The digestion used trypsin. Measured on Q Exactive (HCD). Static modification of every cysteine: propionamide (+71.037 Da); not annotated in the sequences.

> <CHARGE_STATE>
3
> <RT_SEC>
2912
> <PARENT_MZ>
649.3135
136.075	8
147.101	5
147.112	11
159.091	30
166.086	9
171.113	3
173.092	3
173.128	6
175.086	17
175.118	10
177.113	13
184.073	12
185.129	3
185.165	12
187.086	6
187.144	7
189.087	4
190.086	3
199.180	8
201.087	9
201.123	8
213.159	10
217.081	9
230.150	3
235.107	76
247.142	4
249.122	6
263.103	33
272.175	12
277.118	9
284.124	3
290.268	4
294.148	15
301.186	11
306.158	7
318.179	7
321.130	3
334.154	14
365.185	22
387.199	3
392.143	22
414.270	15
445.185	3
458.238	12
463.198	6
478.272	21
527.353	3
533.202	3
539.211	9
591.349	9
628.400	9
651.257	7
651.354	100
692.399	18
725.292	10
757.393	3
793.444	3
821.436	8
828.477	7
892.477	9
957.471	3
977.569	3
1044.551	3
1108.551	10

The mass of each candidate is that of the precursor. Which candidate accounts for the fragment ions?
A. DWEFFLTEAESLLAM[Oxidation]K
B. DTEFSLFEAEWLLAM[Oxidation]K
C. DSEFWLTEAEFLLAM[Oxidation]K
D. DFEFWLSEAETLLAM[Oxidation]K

D, peptide DFEFWLSEAETLLAM[Oxidation]K. Counting the matched b and y ions gives 7 for A, 6 for B, 5 for C and 13 for D.

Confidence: near certain
Peaks accounted for:
ion	m/z
y_1	147.112
y_2	294.148
y_3	365.185
y_4	478.272
y_5	591.349
y_6	692.399
y_7	821.436
y_8	892.477
y_10	1108.551
b_2	263.103
b_3	392.143
b_4	539.211
b_5	725.292
y_2-CH4SO	230.150
y_2-NH3	277.118
y_3-CH4SO	301.186
y_4-CH4SO	414.270
y_5-CH4SO	527.353
y_6-CH4SO	628.400
y_8-CH4SO	828.477
y_10-CH4SO	1044.551
a_2	235.107
int(EA-CO)	173.092
int(LS-CO)	173.128
int(LA)	185.129
int(SE-CO)	189.087
int(EA)	201.087
int(LS)	201.123
int(SE)	217.081
int(FW-CO)	306.158
int(FW)	334.154
int(WLS)	387.199
int(EFW-H2O)	445.185
int(EFW)	463.198
imm. W	159.091